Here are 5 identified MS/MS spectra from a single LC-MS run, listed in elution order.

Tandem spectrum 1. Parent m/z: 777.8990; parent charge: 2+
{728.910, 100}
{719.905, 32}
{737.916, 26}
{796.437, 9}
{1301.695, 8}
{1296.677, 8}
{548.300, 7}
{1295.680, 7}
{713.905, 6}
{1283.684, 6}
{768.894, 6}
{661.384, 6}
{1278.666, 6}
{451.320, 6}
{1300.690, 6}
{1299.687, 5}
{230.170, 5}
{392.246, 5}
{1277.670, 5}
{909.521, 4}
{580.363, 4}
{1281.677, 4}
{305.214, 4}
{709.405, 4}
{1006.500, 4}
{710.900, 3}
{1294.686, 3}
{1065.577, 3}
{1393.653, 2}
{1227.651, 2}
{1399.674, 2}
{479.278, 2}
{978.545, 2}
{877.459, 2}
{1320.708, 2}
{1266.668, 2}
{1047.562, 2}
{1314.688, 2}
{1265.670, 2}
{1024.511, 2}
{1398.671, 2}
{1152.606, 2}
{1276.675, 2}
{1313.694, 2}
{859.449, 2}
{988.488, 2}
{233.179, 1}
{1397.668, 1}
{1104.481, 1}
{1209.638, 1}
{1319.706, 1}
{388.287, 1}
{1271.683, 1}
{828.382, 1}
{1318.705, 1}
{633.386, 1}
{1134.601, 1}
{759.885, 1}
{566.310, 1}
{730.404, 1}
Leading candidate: (+304.21)-SSS(+79.97)ISEEK(+304.21)
ID confidence: 0.98
Organism: Homo sapiens | Measured neutral mass: 1553.783 Da | Residues the ladder does not order: none
Peak labels:
{728.910, 100} parent-H3PO4^2
{719.905, 32} ?
{737.916, 26} ?
{796.437, 9} y4
{1301.695, 8} ?
{1296.677, 8} ?
{548.300, 7} b3-H3PO4
{1295.680, 7} ?
{713.905, 6} ?
{1283.684, 6} ?
{768.894, 6} parent-H2O^2
{661.384, 6} b4-H3PO4
{1278.666, 6} ?
{451.320, 6} y1
{1300.690, 6} ?
{1299.687, 5} ?
{230.170, 5} ?
{392.246, 5} b1
{1277.670, 5} ?
{909.521, 4} y5
{580.363, 4} y2
{1281.677, 4} ?
{305.214, 4} cleaved tag
{709.405, 4} y3
{1006.500, 4} b7-H3PO4
{710.900, 3} ?
{1294.686, 3} ?
{1065.577, 3} y7-H3PO4
{1393.653, 2} ?
{1227.651, 2} ?
{1399.674, 2} ?
{479.278, 2} b2
{978.545, 2} y6-H3PO4
{877.459, 2} b6-H3PO4
{1320.708, 2} ?
{1266.668, 2} ?
{1047.562, 2} ?
{1314.688, 2} ?
{1265.670, 2} ?
{1024.511, 2} ?
{1398.671, 2} ?
{1152.606, 2} ?
{1276.675, 2} ?
{1313.694, 2} ?
{859.449, 2} ?
{988.488, 2} ?
{233.179, 1} ?
{1397.668, 1} ?
{1104.481, 1} b7
{1209.638, 1} ?
{1319.706, 1} ?
{388.287, 1} ?
{1271.683, 1} ?
{828.382, 1} b5-H2O
{1318.705, 1} ?
{633.386, 1} ?
{1134.601, 1} ?
{759.885, 1} ?
{566.310, 1} ?
{730.404, 1} ?

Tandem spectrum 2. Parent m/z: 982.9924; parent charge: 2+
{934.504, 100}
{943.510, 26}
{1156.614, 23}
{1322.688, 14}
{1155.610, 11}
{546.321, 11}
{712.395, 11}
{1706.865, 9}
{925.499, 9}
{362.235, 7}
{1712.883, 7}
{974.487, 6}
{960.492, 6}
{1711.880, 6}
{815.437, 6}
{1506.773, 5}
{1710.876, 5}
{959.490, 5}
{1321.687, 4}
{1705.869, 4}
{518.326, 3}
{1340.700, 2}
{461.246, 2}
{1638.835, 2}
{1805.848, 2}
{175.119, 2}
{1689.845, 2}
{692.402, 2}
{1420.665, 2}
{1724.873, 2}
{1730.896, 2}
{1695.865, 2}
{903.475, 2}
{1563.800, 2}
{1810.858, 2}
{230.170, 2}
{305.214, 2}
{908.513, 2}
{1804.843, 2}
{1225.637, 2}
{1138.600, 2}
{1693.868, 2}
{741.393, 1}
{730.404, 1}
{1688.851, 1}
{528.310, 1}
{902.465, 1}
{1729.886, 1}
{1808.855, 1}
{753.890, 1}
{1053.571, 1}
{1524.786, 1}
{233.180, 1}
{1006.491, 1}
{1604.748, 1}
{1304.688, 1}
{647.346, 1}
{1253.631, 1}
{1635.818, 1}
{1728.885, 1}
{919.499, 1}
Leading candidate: (+304.21)-GPSPS(+79.97)PVGSPASVAQSR
ID confidence: 0.98
Organism: Homo sapiens | Measured neutral mass: 1963.970 Da | Residues the ladder does not order: P2-S3, P4-S5, P6-V7, P10-A11, S12-V13, A14-S16
Peak labels:
{934.504, 100} ?
{943.510, 26} ?
{1156.614, 23} ?
{1322.688, 14} ?
{1155.610, 11} y12
{546.321, 11} b3
{712.395, 11} b5-H3PO4
{1706.865, 9} ?
{925.499, 9} ?
{362.235, 7} b1
{1712.883, 7} ?
{974.487, 6} ?
{960.492, 6} ?
{1711.880, 6} ?
{815.437, 6} y8
{1506.773, 5} ?
{1710.876, 5} ?
{959.490, 5} y10
{1321.687, 4} y14-H3PO4
{1705.869, 4} ?
{518.326, 3} a3
{1340.700, 2} ?
{461.246, 2} y4
{1638.835, 2} ?
{1805.848, 2} ?
{175.119, 2} y1
{1689.845, 2} ?
{692.402, 2} ?
{1420.665, 2} ?
{1724.873, 2} ?
{1730.896, 2} ?
{1695.865, 2} ?
{903.475, 2} ?
{1563.800, 2} ?
{1810.858, 2} ?
{230.170, 2} ?
{305.214, 2} cleaved tag
{908.513, 2} b7-H3PO4
{1804.843, 2} ?
{1225.637, 2} ?
{1138.600, 2} ?
{1693.868, 2} ?
{741.393, 1} ?
{730.404, 1} ?
{1688.851, 1} ?
{528.310, 1} b3-H2O
{902.465, 1} y9
{1729.886, 1} ?
{1808.855, 1} ?
{753.890, 1} ?
{1053.571, 1} ?
{1524.786, 1} ?
{233.180, 1} ?
{1006.491, 1} b7
{1604.748, 1} ?
{1304.688, 1} ?
{647.346, 1} y6
{1253.631, 1} ?
{1635.818, 1} ?
{1728.885, 1} ?
{919.499, 1} ?

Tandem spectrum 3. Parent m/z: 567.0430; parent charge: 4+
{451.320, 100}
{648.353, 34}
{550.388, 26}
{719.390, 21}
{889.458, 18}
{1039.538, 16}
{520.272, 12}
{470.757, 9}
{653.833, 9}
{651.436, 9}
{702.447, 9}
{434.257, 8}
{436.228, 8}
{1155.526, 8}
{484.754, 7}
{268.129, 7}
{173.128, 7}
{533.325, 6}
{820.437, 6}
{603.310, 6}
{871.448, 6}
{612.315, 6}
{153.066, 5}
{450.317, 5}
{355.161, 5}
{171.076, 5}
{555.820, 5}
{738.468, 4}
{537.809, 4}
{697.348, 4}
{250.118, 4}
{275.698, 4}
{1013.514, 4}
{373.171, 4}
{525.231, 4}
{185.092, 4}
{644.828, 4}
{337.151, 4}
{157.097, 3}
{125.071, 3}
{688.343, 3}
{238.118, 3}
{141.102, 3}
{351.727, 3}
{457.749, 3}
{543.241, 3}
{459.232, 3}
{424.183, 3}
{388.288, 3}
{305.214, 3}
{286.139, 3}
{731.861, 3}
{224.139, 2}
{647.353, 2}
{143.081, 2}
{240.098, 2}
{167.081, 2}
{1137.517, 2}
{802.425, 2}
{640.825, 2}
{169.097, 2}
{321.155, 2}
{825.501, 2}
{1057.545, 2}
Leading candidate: (+304.21)-EVDATS(+79.97)PAPSTSSTVK(+304.21)
ID confidence: 0.98
Organism: Homo sapiens | Measured neutral mass: 2264.143 Da | Residues the ladder does not order: S6-A8, P9-T11
Peak labels:
{451.320, 100} y1
{648.353, 34} b3
{550.388, 26} y2
{719.390, 21} b4
{889.458, 18} b6-H3PO4
{1039.538, 16} ?
{520.272, 12} ?
{470.757, 9} ?
{653.833, 9} ?
{651.436, 9} y3
{702.447, 9} ?
{434.257, 8} b1
{436.228, 8} ?
{1155.526, 8} b8
{484.754, 7} ?
{268.129, 7} ?
{173.128, 7} ?
{533.325, 6} b2
{820.437, 6} b5
{603.310, 6} ?
{871.448, 6} ?
{612.315, 6} ?
{153.066, 5} ?
{450.317, 5} ?
{355.161, 5} ?
{171.076, 5} ?
{555.820, 5} y8^2
{738.468, 4} y4
{537.809, 4} ?
{697.348, 4} ?
{250.118, 4} ?
{275.698, 4} y2^2
{1013.514, 4} ?
{373.171, 4} int. PSTS
{525.231, 4} ?
{185.092, 4} int. PS
{644.828, 4} ?
{337.151, 4} ?
{157.097, 3} int. PS-CO
{125.071, 3} ?
{688.343, 3} ?
{238.118, 3} ?
{141.102, 3} int. PA-CO
{351.727, 3} ?
{457.749, 3} ?
{543.241, 3} ?
{459.232, 3} ?
{424.183, 3} ?
{388.288, 3} ?
{305.214, 3} cleaved tag
{286.139, 3} int. VDA
{731.861, 3} ?
{224.139, 2} ?
{647.353, 2} ?
{143.081, 2} ?
{240.098, 2} ?
{167.081, 2} int. PS-H2O
{1137.517, 2} b8-H2O
{802.425, 2} b5-H2O
{640.825, 2} ?
{169.097, 2} int. PA
{321.155, 2} ?
{825.501, 2} y5
{1057.545, 2} b8-H3PO4

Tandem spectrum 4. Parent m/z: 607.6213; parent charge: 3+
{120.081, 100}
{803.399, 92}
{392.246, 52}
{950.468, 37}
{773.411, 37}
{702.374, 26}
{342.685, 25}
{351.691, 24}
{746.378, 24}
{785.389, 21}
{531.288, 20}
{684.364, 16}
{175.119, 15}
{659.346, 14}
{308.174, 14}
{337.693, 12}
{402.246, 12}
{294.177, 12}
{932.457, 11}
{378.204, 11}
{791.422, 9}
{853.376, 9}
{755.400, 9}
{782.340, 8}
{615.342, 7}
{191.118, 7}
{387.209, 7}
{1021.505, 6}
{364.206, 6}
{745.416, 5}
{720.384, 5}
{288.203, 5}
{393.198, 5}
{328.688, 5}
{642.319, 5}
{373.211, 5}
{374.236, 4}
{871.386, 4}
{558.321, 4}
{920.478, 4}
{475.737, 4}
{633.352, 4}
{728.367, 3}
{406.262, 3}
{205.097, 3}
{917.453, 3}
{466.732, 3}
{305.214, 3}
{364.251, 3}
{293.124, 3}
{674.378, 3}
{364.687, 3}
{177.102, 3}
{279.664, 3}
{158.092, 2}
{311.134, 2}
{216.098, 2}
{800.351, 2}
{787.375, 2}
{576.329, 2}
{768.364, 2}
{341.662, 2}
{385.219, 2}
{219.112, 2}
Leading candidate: (+304.21)-SPS(+79.97)GSAFGSQENLR
ID confidence: 0.85
Close rivals: (+304.21)-S(+79.97)PSGSAFGSQENLR (prob. 0.10); (+304.21)-SPSGS(+79.97)AFGSQENLR (prob. 0.05)
Organism: Homo sapiens | Measured neutral mass: 1819.842 Da | Residues the ladder does not order: P2-S5
Peak labels, assuming the first:
{120.081, 100} Imm-F
{803.399, 92} y7
{392.246, 52} b1
{950.468, 37} y8
{773.411, 37} b6-H3PO4
{702.374, 26} b5-H3PO4
{342.685, 25} ?
{351.691, 24} ?
{746.378, 24} y6
{785.389, 21} y7-H2O
{531.288, 20} y4
{684.364, 16} ?
{175.119, 15} y1
{659.346, 14} y5
{308.174, 14} ?
{337.693, 12} ?
{402.246, 12} y3
{294.177, 12} ?
{932.457, 11} y8-H2O
{378.204, 11} ?
{791.422, 9} ?
{853.376, 9} b6-H2O
{755.400, 9} ?
{782.340, 8} b5-H2O
{615.342, 7} b4-H3PO4
{191.118, 7} int. AF-CO
{387.209, 7} ?
{1021.505, 6} y9
{364.206, 6} ?
{745.416, 5} ?
{720.384, 5} ?
{288.203, 5} y2
{393.198, 5} y7-H2O^2
{328.688, 5} ?
{642.319, 5} y5-NH3
{373.211, 5} ?
{374.236, 4} ?
{871.386, 4} b6
{558.321, 4} b3-H3PO4
{920.478, 4} b7-H3PO4
{475.737, 4} y8^2
{633.352, 4} ?
{728.367, 3} y6-H2O
{406.262, 3} ?
{205.097, 3} int. FG
{917.453, 3} ?
{466.732, 3} y8-H2O^2
{305.214, 3} cleaved tag
{364.251, 3} a1
{293.124, 3} ?
{674.378, 3} ?
{364.687, 3} y6-H2O^2
{177.102, 3} int. FG-CO
{279.664, 3} ?
{158.092, 2} y1-NH3
{311.134, 2} ?
{216.098, 2} int. SQ
{800.351, 2} b5
{787.375, 2} ?
{576.329, 2} ?
{768.364, 2} ?
{341.662, 2} ?
{385.219, 2} y3-NH3
{219.112, 2} int. AF

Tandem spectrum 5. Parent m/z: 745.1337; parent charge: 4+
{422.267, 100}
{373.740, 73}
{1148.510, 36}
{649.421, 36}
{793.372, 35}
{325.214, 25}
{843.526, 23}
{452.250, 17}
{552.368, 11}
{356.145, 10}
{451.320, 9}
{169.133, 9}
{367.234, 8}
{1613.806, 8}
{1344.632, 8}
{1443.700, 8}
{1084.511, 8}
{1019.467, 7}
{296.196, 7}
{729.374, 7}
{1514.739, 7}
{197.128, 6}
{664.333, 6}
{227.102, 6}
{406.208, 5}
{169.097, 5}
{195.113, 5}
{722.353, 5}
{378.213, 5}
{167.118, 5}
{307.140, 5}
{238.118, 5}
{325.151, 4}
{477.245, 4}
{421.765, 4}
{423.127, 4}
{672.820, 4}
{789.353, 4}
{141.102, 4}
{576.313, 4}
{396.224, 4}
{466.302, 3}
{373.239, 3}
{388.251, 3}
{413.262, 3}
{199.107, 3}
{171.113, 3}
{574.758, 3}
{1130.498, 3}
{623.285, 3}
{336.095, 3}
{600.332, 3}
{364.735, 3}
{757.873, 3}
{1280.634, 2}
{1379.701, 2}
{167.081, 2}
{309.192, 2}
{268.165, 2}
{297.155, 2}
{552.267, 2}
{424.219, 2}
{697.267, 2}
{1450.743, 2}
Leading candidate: (+304.21)-M(+15.99)PDEPEEPVVAVSS(+79.97)PAVPPPTK(+304.21)
ID confidence: 0.85
Close rivals: (+304.21)-M(+15.99)PDEPEEPVVAVS(+79.97)SPAVPPPTK(+304.21) (prob. 0.15)
Organism: Homo sapiens | Measured neutral mass: 2976.506 Da | Residues the ladder does not order: P2-D3, P5-E6, P8-V9, S13-V17
Peak labels, assuming the first:
{422.267, 100} y5^2
{373.740, 73} y4^2
{1148.510, 36} b7
{649.421, 36} y3
{793.372, 35} b4
{325.214, 25} y3^2
{843.526, 23} y5
{452.250, 17} b1
{552.368, 11} y2
{356.145, 10} int. EPE
{451.320, 9} y1
{169.133, 9} int. PV-CO
{367.234, 8} int. PVVA
{1613.806, 8} b12
{1344.632, 8} b9
{1443.700, 8} b10
{1084.511, 8} b7-CH4SO
{1019.467, 7} b6
{296.196, 7} int. PVV
{729.374, 7} b4-CH4SO
{1514.739, 7} b11
{197.128, 6} int. PV
{664.333, 6} b3
{227.102, 6} int. EP
{406.208, 5} ?
{169.097, 5} int. PA
{195.113, 5} int. PP
{722.353, 5} ?
{378.213, 5} ?
{167.118, 5} int. PP-CO
{307.140, 5} ?
{238.118, 5} ?
{325.151, 4} ?
{477.245, 4} ?
{421.765, 4} ?
{423.127, 4} int. SS(+79.97)PA
{672.820, 4} ?
{789.353, 4} ?
{141.102, 4} int. PA-CO
{576.313, 4} ?
{396.224, 4} ?
{466.302, 3} int. PVVAV
{373.239, 3} ?
{388.251, 3} ?
{413.262, 3} y5-H2O^2
{199.107, 3} int. PT
{171.113, 3} int. VA
{574.758, 3} ?
{1130.498, 3} b7-H2O
{623.285, 3} ?
{336.095, 3} int. S(+79.97)PA
{600.332, 3} b3-CH4SO
{364.735, 3} y4-H2O^2
{757.873, 3} ?
{1280.634, 2} b9-CH4SO
{1379.701, 2} b10-CH4SO
{167.081, 2} ?
{309.192, 2} ?
{268.165, 2} int. PAV
{297.155, 2} ?
{552.267, 2} int. PEEPV
{424.219, 2} ?
{697.267, 2} int. PDEPEE
{1450.743, 2} b11-CH4SO

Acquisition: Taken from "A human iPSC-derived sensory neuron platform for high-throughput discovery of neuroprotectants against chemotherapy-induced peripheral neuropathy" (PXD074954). Taxonomy: Homo sapiens. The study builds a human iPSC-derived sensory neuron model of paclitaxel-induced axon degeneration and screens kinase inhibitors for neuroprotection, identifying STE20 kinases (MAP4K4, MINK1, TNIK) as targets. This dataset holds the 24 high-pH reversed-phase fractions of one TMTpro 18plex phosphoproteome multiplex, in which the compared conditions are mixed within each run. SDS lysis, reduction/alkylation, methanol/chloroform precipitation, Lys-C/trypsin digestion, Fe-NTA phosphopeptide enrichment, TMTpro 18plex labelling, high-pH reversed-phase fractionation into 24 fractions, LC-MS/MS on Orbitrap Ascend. Conditions of this sample: run type: fraction series; extract: Fe-NTA phosphopeptide enrichment; fraction: 11. Protease: trypsin. Recorded with HCD fragmentation (instrument: Orbitrap Ascend).